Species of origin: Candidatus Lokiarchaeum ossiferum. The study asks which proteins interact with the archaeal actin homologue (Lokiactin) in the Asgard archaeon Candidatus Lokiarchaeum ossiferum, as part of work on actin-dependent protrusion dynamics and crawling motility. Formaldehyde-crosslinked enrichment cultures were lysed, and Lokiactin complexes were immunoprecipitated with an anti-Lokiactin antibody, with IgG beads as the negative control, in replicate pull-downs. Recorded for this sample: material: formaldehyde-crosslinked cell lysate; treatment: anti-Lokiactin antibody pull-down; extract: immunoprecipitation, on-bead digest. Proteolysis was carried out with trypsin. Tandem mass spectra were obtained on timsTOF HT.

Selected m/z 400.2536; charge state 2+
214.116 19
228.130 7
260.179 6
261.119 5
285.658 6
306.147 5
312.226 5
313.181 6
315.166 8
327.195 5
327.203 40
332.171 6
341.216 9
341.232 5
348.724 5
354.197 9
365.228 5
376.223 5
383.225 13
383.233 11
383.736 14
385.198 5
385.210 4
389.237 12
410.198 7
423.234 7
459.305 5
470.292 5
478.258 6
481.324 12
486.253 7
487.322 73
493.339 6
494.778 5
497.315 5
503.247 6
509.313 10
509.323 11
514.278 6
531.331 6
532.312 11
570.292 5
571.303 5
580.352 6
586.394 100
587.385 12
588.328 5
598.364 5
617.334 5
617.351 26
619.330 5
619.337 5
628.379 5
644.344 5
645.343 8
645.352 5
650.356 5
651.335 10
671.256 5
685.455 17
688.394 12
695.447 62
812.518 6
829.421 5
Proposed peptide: NVVNIIK 0.75
Assigned peaks: y4 = 487.322, y5 = 586.394, y6 = 685.455, b2 = 214.116, b3 = 313.181, y4-NH3 = 470.292, b4-NH3 = 410.198, VNI internal = 327.203, NII internal = 341.216